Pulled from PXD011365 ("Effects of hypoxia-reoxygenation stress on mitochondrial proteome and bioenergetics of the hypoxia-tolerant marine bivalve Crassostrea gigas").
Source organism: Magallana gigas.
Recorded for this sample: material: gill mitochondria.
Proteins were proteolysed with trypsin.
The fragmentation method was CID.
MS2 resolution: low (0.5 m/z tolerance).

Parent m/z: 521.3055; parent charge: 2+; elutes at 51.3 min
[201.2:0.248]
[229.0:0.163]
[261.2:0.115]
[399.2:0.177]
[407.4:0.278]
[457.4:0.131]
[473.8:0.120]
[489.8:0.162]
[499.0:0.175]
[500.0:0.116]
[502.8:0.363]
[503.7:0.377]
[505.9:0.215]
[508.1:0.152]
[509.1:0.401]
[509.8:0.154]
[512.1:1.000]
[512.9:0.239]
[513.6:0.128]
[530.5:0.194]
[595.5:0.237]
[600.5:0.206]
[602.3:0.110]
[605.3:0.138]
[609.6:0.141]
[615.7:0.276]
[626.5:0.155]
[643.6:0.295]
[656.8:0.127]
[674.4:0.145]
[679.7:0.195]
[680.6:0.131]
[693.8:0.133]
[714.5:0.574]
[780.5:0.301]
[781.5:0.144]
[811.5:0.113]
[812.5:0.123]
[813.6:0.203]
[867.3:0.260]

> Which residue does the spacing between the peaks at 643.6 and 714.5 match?
Peak-to-peak difference 70.9; matches alanine (A), residue mass 71.0.

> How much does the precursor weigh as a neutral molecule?
1040.596 Da; that is (m/z − 1.00728) times 2.

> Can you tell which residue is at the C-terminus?
R, that is, arginine.

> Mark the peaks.
530.5: y4, 643.6: y5, 714.5: y6, 813.6: y7, 407.4: y7++, 229.0: b2, 399.2: b4, 626.5: b6, 201.2: a2, 512.1: precursor-H2O++

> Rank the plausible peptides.
DLVAINIQR
Confidence: confident

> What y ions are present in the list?
y4, y5, y6 and y7.

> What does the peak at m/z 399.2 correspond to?
The peak at m/z 399.2 belongs to b4, i.e. the first 4 residues (DLVA), charge 1+.

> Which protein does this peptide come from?
NAD(P)H oxidase (H2O2-forming) (A0A8W8I9Z0), residues 458 to 466 (not unique: other genes encoding it, 3).

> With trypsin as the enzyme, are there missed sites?
Zero missed sites.